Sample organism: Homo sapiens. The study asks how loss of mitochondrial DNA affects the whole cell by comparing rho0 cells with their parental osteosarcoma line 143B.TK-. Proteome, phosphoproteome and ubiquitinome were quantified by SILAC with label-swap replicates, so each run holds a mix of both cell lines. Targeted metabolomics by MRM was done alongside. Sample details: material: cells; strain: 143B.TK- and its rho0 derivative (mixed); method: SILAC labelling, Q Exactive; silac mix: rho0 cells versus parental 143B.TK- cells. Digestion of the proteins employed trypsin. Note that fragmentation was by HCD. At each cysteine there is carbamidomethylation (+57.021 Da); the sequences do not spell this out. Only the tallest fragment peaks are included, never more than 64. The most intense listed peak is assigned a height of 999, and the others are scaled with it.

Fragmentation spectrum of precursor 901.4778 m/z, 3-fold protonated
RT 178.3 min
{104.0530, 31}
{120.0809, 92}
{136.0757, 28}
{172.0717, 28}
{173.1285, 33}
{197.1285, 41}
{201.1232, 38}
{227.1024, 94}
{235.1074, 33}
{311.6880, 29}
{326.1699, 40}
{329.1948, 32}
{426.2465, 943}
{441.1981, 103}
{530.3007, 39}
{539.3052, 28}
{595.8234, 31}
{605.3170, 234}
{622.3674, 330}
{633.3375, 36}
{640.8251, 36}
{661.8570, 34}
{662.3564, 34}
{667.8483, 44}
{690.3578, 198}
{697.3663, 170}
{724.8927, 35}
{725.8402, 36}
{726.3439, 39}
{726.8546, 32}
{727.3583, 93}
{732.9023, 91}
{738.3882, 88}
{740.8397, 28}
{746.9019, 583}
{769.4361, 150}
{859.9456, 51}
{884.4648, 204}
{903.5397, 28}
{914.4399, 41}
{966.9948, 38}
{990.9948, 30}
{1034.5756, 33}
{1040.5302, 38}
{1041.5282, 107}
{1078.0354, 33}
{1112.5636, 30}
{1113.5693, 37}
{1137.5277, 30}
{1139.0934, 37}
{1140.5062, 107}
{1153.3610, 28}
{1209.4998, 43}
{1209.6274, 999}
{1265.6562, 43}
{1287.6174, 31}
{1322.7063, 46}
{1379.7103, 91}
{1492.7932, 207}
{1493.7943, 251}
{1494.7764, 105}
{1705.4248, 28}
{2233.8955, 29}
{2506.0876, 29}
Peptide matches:
* VPRPPATLASSMGNLPEVDFPVPPGR as its M+1 isotope | 0.90
Modified residues: none
Monoisotopic mass: 2700.4058 Da
Share of listed intensity explained: 78%
Taxon: Homo sapiens
Observed mass: 2701.412 Da (M+1 peak)
Residues whose order the peaks leave open: V1-P2, R3-A9, M12-G13, P21-V22, P24-R26
Explained peaks: immonium M = 104.05, immonium F = 120.08, internal-GN = 172.07, b2 = 197.13, internal-PE = 227.10, y6^2+ = 311.69, internal-PEV = 326.17, y3 = 329.19, y4 = 426.25, internal-PEVD = 441.20, b11^2+ = 539.31, b12-18^2+ = 595.82, y11^2+ = 605.32, y6 = 622.37, b13^2+ = 633.34, y12^2+ = 661.86, y12^2+ M+1 = 662.36, b14^2+ = 690.36, b15-17^2+ = 738.39, b15^2+ = 746.90, y7 = 769.44, b17^2+ = 859.95, y8 = 884.46, b9 = 903.54, b19^2+ = 966.99, b20^2+ = 1040.53, y10 = 1112.56, y10 M+1 = 1113.57, y11 = 1209.63, b13 = 1265.66, y12 = 1322.71, b14 = 1379.71, b15 = 1492.79, b15 M+1 = 1493.79